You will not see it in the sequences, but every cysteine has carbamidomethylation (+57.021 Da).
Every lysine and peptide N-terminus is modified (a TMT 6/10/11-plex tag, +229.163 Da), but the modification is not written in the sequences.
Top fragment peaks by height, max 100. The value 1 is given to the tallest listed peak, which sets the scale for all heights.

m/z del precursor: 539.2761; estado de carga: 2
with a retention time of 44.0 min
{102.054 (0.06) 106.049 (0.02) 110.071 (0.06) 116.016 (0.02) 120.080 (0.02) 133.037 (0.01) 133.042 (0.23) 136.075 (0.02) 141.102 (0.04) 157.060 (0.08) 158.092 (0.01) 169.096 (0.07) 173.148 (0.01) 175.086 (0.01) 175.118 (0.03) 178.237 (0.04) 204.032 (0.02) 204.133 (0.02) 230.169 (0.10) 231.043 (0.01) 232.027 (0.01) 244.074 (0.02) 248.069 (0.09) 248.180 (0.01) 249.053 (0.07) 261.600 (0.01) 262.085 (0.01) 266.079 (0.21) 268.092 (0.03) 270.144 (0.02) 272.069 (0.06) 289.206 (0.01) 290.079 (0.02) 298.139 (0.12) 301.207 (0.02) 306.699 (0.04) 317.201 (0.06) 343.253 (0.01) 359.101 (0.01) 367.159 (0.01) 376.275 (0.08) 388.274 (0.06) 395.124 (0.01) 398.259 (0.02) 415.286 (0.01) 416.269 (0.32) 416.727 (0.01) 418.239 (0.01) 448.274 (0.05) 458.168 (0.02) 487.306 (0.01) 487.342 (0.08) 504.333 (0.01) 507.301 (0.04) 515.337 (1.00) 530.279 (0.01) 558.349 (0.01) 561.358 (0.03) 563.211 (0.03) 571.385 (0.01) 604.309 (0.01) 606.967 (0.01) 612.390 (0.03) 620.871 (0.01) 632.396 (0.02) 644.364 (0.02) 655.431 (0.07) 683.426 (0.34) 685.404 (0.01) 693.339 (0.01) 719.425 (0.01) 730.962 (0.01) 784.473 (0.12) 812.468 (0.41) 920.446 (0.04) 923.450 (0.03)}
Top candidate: SVVPAECS
Estimated probability: 99%
Precursor mass error: +0.1 ppm
Intensity explained: 76%
Bonds covered: 7 of 7
Observed mass: 1076.538 Da
Order not shown by the fragments: none
Assigned peaks: y(1) +S at 106.049, y(2) +C at 266.079, y(3) +E at 395.124, y(5) +PA at 563.211, b(1) +S at 317.201, b(2) +V at 416.269, b(3) +V at 515.337, b(4) +P at 612.390, b(5) +A at 683.426, b(6) +E at 812.468, y(2)-H2O at 248.069, b(2)-H2O at 398.259, a(1) at 289.206, a(2) at 388.274, a(3) at 487.342, a(5) at 655.431, a(6) at 784.473, int. PA-CO at 141.102, int. PA at 169.096, int. EC-CO at 262.085, int. EC-H2O at 272.069, int. EC at 290.079, int. PAE at 298.139, int. PAEC at 458.168, E immonium at 102.054, C(cam) immonium at 133.042, intact tag at 230.169

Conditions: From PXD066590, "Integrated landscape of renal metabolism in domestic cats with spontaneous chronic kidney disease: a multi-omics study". The specimen is from Felis catus. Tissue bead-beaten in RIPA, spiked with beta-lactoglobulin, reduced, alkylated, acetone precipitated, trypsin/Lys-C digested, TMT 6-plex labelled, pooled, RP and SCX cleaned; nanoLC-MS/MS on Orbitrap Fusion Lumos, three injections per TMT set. Sample conditions: material: kidney cortex. Proteins were proteolysed with trypsin. Spectra from Orbitrap Fusion Lumos.